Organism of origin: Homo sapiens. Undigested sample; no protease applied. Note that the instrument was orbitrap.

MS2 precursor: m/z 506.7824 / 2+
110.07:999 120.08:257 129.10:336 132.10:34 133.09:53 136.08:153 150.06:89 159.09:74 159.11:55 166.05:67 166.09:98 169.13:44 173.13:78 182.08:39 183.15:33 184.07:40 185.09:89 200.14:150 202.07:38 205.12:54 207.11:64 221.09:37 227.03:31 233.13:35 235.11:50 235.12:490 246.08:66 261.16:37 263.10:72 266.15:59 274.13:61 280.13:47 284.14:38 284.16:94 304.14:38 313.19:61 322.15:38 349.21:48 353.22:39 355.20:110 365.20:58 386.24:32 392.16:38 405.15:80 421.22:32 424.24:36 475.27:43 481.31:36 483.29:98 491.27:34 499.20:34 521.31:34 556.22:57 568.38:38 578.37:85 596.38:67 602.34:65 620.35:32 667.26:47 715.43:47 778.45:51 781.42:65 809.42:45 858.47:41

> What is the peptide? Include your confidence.
HPSVAKINF
Certainty: 0.99

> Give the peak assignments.
110.07 immonium H, 120.08 immonium F, 166.09 y1, 185.09 int. PS, 200.14 int. AK, 235.12 b2, 263.10 y2-NH3, 266.15 int. PSV-H2O, 280.13 y2, 284.16 int. PSV, 304.14 b3-H2O, 322.15 b3, 355.20 int. PSVA, 386.24 int. SVAK, 421.22 b4, 424.24 b8^2, 483.29 int. PSVAK, 521.31 y4, 596.38 int. PSVAKI, 602.34 b6-H2O, 620.35 b6, 715.43 b7-H2O, 778.45 y7, 858.47 y8-NH3

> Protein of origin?
BAG family molecular chaperone regulator 5 (BAG5, Q9UL15), residues 180 to 188.

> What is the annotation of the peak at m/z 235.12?
m/z 235.12 represents b2, namely the first 2 residues (HP), charge 1+.